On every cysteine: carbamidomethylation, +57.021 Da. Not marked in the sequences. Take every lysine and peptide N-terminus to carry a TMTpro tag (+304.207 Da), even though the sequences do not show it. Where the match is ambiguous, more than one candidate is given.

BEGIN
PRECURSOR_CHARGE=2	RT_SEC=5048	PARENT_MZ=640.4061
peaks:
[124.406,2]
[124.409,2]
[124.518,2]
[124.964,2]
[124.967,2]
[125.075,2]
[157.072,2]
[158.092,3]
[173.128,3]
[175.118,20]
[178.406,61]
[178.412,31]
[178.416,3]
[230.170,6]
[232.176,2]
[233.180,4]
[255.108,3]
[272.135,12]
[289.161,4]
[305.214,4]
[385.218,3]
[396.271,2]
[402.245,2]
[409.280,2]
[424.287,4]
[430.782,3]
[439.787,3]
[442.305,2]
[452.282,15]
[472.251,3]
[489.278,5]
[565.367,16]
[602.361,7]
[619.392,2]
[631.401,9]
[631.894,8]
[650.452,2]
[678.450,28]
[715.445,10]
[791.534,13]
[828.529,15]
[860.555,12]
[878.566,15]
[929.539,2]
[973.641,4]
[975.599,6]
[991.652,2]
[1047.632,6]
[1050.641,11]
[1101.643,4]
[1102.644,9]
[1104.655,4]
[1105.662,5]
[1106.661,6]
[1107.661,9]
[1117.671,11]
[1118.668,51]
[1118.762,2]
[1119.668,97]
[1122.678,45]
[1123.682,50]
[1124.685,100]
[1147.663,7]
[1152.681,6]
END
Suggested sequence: FLLLSINR (99%)
Intensity explained: 27%
Cleavages seen: 7 of 7
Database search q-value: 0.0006
From protein: Alpha-1,3/1,6-mannosyltransferase ALG2 (ALG2, Q9H553)
Species: Homo sapiens
Measured neutral mass: 1278.798 Da
Fragment annotation: 678.450 -> b3 | 175.118 -> y1 | 565.367 -> b2 | 452.282 -> b1 | 878.566 -> b5 | 828.529 -> y7 | 791.534 -> b4 | 272.135 -> y2-NH3 | 860.555 -> b5-H2O | 715.445 -> y6 | 631.401 -> precursor-H2O^2 | 631.894 -> precursor-NH3^2 | 602.361 -> y5 | 489.278 -> y4 | 305.214 -> cleaved tag | 973.641 -> b6-H2O | 424.287 -> a1 | 289.161 -> y2 | 158.092 -> y1-NH3 | 472.251 -> y4-NH3 | 385.218 -> y3-NH3 | 991.652 -> b6 | 402.245 -> y3 | 650.452 -> a3

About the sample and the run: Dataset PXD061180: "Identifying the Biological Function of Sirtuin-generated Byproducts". The material is from Homo sapiens. Sample details: strain: HCT116; material: cell lysate; extract: soluble fraction after 48-58 °C heat gradient; multiplexed treatments: water control, O-acetyl-ADP-ribose, ADP-ribose, nicotinamide, NAD, AMP (1 mM each). The digesting enzyme was trypsin. The spectra come from Orbitrap Fusion Lumos, and fragmentation was by HCD.